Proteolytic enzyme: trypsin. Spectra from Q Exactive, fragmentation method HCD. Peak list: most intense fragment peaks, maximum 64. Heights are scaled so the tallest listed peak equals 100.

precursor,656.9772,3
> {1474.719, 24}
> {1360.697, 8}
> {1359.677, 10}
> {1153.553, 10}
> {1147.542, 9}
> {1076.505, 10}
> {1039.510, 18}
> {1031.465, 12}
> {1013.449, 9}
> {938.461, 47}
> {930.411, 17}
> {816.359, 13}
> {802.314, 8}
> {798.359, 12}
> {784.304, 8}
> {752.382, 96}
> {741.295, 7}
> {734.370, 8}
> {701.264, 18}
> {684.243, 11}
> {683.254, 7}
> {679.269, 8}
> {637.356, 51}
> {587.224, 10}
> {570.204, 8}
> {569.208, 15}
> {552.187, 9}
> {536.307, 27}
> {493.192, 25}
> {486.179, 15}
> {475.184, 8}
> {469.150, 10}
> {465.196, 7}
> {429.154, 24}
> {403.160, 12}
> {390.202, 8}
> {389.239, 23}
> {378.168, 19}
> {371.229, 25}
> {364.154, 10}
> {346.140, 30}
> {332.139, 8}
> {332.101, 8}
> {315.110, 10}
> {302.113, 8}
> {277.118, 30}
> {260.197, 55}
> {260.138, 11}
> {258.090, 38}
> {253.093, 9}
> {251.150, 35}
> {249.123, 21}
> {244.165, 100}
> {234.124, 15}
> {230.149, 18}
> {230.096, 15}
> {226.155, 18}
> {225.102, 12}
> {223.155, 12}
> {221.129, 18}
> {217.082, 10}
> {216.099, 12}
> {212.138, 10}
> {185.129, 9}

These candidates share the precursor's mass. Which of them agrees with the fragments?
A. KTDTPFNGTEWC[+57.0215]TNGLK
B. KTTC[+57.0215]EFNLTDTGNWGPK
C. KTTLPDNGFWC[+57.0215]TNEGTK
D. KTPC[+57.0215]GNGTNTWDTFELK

D = KTPC[+57.0215]GNGTNTWDTFELK. A count of matched b and y ions gives 2 for A, 2 for B, 1 for C and 12 for D.

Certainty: almost certain
Interpreted peaks: {"212.138": "b2-H2O", "230.149": "b2", "260.197": "y2", "315.110": "int. PC[+57.0215]G", "332.101": "int. C[+57.0215]GN", "371.229": "y3-H2O", "378.168": "int. TFE", "389.239": "y3", "390.202": "int. FEL", "403.160": "int. TWD", "429.154": "int. PC[+57.0215]GN", "486.179": "int. PC[+57.0215]GNG", "493.192": "int. DTFE", "536.307": "y4", "587.224": "int. PC[+57.0215]GNGT", "637.356": "y5", "734.370": "y6-H2O", "752.382": "y6", "798.359": "b8-H2O", "816.359": "b8", "930.411": "b9", "938.461": "y7", "1013.449": "b10-H2O", "1031.465": "b10", "1039.510": "y8", "1153.553": "y9"}